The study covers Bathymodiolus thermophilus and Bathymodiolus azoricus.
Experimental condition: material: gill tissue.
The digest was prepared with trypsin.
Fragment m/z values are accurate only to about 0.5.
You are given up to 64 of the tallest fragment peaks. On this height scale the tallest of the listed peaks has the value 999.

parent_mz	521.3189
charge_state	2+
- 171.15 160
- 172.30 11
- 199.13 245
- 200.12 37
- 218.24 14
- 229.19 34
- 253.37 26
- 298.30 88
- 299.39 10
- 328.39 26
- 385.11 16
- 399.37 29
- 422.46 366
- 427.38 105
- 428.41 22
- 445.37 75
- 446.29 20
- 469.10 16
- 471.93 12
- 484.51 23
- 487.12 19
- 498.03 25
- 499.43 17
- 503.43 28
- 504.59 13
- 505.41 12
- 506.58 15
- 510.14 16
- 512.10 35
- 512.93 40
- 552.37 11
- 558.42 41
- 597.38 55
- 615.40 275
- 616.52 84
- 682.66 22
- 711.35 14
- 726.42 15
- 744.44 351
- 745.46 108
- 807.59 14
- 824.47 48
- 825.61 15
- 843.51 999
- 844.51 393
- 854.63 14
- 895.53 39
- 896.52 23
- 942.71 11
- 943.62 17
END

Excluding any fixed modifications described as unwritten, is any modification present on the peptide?
The answer is no.

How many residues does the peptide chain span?
The peptide is 10 residues long.

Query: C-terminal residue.
K, that is, lysine.

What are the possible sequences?
VVVEGLNIAK (0.98)

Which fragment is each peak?
445.37 is y4, 558.42 is y5 +L, 615.40 is y6 +G, 744.44 is y7 +E, 843.51 is y8 +V, 422.46 is y8^2, 199.13 is b2 +VV, 298.30 is b3 +V, 427.38 is b4 +E, 597.38 is b6 +GL, 824.47 is b8 +NI, 895.53 is b9 +A, 171.15 is a2, 399.37 is a4, 428.41 is b4 13C, 446.29 is y4 13C, 616.52 is y6 13C, 745.46 is y7 13C, 825.61 is b8 13C, 844.51 is y8 13C, 896.52 is b9 13C

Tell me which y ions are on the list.
y4, y5, y6, y7 and y8.

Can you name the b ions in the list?
b2, b3, b4, b6, b8 and b9.

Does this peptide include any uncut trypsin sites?
No, none.

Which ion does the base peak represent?
That's y8 at m/z 843.51, in other words the last 8 residues (VEGLNIAK), charge 1+.